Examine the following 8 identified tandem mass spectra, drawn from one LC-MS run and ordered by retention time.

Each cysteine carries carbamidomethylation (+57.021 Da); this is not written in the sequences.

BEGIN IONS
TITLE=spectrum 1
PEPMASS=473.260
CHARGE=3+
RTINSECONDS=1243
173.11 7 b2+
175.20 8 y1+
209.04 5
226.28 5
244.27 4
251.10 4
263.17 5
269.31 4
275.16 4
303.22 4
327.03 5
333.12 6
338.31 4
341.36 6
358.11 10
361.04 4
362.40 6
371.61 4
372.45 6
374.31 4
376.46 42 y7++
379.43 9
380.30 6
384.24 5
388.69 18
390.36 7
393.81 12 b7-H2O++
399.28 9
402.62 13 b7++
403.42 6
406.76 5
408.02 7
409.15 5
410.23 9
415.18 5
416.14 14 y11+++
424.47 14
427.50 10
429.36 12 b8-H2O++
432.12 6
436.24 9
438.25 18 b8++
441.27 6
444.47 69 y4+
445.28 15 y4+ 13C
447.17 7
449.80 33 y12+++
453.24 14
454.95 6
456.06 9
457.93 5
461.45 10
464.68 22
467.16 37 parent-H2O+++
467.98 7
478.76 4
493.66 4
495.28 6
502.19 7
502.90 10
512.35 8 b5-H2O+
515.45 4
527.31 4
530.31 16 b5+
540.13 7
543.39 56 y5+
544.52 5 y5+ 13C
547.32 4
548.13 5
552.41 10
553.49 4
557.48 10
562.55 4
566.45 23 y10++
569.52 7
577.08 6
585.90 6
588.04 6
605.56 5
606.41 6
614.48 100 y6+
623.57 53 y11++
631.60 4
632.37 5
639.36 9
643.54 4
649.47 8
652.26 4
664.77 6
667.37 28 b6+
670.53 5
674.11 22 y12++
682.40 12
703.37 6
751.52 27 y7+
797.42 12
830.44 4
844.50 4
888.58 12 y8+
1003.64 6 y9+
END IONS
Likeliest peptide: ATNKDHHAVGVLR, probability 0.99
Matched intensity: 56%

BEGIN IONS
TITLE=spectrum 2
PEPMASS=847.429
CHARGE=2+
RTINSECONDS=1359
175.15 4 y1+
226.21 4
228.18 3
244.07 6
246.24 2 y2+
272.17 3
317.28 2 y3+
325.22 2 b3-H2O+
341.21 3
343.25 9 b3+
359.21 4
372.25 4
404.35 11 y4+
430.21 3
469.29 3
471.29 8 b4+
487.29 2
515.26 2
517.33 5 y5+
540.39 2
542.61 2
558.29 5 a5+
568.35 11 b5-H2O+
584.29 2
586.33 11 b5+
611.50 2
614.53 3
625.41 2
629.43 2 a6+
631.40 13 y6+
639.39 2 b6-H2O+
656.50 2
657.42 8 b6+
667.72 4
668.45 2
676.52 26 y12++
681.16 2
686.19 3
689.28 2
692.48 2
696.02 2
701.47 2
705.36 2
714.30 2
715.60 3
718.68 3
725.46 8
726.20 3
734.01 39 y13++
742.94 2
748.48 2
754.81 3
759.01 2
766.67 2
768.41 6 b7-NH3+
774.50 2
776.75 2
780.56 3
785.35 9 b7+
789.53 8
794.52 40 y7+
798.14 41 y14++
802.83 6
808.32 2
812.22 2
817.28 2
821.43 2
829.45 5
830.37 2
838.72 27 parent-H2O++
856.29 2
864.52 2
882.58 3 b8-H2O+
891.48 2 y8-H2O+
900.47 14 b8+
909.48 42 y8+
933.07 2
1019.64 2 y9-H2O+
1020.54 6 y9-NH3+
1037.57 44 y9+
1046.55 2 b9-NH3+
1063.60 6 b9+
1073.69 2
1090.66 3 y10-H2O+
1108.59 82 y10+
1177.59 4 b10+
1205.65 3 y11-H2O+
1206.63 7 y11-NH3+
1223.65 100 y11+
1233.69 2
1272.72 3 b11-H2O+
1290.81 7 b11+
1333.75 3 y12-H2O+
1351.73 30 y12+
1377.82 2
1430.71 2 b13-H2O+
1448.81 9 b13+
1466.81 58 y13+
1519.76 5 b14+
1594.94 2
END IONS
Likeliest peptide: VKDKDAQDYNISAAR, probability 0.99
Matched intensity: 83%

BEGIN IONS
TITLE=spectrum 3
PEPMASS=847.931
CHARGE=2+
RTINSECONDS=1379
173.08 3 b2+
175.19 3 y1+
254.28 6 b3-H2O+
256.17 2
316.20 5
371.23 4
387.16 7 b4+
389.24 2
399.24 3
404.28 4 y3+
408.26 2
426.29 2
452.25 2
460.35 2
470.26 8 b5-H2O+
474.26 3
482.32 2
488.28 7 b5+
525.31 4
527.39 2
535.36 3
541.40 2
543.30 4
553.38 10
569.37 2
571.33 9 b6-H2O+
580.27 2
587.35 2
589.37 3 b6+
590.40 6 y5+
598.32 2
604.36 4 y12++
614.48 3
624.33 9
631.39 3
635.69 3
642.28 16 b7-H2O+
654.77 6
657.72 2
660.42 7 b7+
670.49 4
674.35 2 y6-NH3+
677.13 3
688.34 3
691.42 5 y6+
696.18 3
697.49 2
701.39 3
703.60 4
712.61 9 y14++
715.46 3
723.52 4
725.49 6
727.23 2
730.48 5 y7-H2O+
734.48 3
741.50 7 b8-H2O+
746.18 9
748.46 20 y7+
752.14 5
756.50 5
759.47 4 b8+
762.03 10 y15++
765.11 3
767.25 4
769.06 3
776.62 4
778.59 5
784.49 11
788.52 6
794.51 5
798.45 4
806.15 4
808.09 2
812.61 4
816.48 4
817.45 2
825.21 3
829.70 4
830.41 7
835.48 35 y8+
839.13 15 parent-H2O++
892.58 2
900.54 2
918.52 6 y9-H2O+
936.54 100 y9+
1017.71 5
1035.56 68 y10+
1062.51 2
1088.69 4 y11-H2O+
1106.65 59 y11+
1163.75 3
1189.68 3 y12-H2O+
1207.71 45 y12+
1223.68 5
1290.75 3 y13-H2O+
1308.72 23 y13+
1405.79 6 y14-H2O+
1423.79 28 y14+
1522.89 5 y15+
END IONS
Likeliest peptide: ATVDTTAVTSGTGETKR, probability 0.99
Matched intensity: 69%

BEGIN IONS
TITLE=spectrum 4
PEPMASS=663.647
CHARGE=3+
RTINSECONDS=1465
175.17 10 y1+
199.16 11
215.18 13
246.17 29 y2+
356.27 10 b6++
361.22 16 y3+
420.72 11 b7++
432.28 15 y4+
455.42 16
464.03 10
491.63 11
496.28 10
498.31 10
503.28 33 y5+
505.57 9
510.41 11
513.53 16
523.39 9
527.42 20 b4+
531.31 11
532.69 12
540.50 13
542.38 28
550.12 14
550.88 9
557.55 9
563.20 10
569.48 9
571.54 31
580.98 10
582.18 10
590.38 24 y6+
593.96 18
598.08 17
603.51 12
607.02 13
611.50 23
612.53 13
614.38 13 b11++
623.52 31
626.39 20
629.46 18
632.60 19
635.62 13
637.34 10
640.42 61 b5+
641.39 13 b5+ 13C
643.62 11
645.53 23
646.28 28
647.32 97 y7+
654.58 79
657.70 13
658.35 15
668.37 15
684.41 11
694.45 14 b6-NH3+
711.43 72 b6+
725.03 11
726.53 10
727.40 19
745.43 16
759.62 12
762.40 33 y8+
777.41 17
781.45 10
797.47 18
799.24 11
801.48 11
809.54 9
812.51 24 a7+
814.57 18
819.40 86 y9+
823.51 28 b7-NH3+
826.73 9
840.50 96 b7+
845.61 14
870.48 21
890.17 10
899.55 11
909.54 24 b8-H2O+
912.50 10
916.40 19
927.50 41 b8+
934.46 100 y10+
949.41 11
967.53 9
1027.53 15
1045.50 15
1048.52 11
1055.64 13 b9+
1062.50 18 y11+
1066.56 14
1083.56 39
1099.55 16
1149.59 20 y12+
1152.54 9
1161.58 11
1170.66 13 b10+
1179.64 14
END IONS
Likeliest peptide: QRELLAESQDGDGSAADAR, probability 0.99
Matched intensity: 46%

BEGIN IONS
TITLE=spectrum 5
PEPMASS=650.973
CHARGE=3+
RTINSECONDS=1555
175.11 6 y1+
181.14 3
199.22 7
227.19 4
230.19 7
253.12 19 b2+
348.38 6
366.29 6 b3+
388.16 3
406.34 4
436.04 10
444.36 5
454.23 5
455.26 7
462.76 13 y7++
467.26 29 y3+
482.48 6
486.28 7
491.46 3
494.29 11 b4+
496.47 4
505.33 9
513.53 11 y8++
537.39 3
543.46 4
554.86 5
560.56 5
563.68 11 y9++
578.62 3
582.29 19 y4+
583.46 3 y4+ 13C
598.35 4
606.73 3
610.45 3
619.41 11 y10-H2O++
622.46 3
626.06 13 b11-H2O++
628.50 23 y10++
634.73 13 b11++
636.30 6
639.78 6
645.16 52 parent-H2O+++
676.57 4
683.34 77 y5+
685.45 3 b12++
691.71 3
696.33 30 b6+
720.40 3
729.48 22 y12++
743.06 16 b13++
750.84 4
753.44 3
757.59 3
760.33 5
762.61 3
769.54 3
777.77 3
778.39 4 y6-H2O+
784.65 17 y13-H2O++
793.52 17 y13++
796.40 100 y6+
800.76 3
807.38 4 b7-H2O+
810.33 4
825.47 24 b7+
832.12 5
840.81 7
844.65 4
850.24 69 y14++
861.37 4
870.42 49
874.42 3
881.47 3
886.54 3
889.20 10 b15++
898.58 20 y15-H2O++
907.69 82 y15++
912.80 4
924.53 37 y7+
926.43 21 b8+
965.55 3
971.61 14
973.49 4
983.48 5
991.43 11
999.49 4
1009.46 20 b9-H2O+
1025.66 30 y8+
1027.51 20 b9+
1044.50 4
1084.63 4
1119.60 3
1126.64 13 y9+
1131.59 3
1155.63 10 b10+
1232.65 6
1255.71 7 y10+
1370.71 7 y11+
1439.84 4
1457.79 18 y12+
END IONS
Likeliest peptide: HDLQSDETTKLTDYER, probability 0.99
Matched intensity: 74%

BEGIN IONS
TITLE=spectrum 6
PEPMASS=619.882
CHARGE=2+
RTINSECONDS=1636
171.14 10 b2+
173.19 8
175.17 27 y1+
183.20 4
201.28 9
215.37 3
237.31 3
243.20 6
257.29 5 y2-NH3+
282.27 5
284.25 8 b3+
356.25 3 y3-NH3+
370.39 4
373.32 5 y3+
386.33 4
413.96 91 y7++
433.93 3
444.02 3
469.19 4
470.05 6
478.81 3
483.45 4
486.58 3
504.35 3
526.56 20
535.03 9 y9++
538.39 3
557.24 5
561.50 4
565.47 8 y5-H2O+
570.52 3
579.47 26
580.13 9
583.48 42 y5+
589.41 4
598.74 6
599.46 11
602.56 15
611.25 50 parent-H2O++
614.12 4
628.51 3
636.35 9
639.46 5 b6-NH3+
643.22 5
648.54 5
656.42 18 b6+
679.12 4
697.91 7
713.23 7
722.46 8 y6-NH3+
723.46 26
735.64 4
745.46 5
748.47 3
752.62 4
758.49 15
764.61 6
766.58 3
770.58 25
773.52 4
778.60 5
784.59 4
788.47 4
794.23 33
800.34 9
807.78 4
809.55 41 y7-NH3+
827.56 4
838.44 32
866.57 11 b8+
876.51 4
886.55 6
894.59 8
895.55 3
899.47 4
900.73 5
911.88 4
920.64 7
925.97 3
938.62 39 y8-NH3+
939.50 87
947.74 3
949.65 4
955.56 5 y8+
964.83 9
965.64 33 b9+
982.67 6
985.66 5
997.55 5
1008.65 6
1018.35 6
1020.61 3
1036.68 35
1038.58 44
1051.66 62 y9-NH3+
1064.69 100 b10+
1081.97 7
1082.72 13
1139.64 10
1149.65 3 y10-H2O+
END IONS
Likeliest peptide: AVLESRPIVVR, probability 0.99
Matched intensity: 45%

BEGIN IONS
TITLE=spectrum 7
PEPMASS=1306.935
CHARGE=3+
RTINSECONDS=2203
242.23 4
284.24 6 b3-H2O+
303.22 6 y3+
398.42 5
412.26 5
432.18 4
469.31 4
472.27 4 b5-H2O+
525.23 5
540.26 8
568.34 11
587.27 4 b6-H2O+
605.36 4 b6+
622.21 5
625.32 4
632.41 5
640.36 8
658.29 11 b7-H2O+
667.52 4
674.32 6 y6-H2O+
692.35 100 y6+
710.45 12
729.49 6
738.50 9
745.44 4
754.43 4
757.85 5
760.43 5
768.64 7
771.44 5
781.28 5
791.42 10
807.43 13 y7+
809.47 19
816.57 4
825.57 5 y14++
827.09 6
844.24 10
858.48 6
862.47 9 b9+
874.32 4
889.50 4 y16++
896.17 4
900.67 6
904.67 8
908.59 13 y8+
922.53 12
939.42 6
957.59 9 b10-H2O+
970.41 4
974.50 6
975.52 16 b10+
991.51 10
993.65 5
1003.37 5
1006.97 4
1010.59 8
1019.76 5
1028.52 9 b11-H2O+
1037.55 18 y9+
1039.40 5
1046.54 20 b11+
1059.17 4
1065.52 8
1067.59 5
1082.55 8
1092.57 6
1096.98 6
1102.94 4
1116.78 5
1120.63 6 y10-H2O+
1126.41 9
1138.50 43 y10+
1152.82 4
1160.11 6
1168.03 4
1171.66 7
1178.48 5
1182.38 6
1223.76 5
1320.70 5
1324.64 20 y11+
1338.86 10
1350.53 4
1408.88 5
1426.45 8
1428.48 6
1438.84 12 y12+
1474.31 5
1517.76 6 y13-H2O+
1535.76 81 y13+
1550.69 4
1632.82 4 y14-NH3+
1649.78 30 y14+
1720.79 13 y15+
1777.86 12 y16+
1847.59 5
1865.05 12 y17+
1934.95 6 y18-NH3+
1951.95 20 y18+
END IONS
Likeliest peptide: ETASTDAADLAPADQGVGLALSSGANPNWTETDPYEGAR, probability 0.99
Matched intensity: 55%

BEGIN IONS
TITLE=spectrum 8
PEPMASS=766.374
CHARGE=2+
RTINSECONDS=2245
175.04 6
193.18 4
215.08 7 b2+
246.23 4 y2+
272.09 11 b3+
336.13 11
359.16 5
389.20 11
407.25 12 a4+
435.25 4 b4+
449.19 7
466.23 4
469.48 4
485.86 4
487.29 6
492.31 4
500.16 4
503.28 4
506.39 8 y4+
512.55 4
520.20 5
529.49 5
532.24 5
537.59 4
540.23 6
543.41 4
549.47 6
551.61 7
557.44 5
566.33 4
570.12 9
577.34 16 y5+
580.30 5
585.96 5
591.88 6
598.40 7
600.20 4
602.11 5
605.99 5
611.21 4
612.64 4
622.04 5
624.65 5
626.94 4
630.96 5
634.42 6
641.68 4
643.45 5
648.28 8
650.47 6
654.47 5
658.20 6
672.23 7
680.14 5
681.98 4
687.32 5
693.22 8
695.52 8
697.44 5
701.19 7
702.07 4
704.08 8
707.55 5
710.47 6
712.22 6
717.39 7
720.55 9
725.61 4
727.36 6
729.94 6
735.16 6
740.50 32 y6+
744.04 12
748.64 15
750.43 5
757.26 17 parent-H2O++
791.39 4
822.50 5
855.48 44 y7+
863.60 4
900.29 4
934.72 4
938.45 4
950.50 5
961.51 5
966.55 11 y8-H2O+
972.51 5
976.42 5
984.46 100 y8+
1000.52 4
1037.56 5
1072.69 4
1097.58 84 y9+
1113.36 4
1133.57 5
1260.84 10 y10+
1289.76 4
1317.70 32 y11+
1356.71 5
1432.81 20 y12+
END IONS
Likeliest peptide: VDGYLEDYAFLAR, probability 0.99
Matched intensity: 47%

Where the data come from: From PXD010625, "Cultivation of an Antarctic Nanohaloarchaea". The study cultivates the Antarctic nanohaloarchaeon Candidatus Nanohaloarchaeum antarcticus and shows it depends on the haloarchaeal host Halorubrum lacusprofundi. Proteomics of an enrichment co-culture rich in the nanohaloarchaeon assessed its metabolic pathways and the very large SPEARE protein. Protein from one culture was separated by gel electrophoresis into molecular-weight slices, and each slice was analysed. Sample details: run type: fraction series; organism: Candidatus Nanohaloarchaeum antarcticus with Halorubrum lacusprofundi (enrichment co-culture); material: cells (whole cell protein extract); extract: SDS-PAGE gel slice, in-gel trypsin digest; fraction: gel slice 95-175 kDa. Peptides were generated by digestion with trypsin. The instrument was Orbitrap Fusion Lumos. Fragments were measured at unit resolution, so match them within 0.5 m/z.